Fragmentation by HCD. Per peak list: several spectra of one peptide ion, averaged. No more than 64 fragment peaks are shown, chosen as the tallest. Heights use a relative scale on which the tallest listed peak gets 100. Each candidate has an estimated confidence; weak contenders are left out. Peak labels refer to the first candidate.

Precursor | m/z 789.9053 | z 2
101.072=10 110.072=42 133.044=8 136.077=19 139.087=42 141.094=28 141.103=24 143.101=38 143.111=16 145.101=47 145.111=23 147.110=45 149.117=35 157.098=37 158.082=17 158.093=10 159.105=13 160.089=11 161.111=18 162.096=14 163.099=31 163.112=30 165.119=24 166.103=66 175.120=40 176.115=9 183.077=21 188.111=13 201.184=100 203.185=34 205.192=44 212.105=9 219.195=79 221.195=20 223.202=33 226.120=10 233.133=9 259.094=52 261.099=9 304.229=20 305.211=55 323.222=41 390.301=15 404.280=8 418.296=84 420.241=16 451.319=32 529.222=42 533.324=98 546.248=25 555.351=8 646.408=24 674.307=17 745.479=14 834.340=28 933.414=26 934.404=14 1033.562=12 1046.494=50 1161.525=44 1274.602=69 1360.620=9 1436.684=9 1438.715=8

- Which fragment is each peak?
  175.120  y(1)
546.248  y(4)
674.307  y(6)
834.340  y(7)
933.414  y(8)
1046.494  y(9)
1161.525  y(10)
418.296  b(1)
533.324  b(2)
646.408  b(3)
745.479  b(4)
1033.562  b(7)
158.093  y(1)-NH3
529.222  y(4)-NH3
390.301  a(1)
226.120  internal GAP
133.044  C(cam) immonium
305.211  intact tag
934.404  y(8) isotope

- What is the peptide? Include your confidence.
  [iTRAQ8plex]-LDIVC[Carbamidomethyl]GAPNC[Carbamidomethyl]R 99%